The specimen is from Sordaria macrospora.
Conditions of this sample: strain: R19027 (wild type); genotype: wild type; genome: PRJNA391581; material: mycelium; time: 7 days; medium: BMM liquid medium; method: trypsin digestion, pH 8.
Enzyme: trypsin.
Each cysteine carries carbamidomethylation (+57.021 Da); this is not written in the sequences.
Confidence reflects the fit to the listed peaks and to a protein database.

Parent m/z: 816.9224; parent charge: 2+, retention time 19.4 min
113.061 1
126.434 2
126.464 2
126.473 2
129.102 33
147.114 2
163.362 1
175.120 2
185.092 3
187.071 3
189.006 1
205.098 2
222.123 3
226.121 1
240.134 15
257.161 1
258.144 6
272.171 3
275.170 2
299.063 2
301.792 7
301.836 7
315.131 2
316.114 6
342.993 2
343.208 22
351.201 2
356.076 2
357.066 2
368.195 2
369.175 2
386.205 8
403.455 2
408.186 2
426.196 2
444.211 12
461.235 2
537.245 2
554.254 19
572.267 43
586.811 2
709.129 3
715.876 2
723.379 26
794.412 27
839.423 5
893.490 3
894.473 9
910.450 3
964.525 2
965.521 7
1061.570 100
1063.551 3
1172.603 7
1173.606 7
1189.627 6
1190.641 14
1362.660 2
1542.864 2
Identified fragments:
175.120 → y1
272.171 → y2
343.208 → y3
723.379 → y7
794.412 → y8
893.490 → y9
964.525 → y10
1061.570 → y11
1189.627 → y12
187.071 → b2
316.114 → b3
444.211 → b4
572.267 → b5
839.423 → b8
910.450 → b9
1172.603 → y12-NH3
586.811 → y12-NH3++
426.196 → b4-H2O
554.254 → b5-H2O
240.134 → internal-APA
257.161 → internal-KQ
258.144 → internal-EK
368.195 → internal-EKQ-H2O
386.205 → internal-EKQ
1173.606 → y12-NH3 isotope
Best candidate: ADEKQPAVAPAPDAPR
Chance of being right: 99%
PTMs: none | Theoretical neutral mass: 1631.8267 Da | Mass error: +2.2 ppm | Matched intensity: 72% | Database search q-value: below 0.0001 | Protein: DUF895 domain membrane protein (SMACR_09175, A0A8S8ZHD4) | Position in protein: 2-17 | Taxon: Sordaria macrospora | Order taken from the database: A1-D2, P10-D13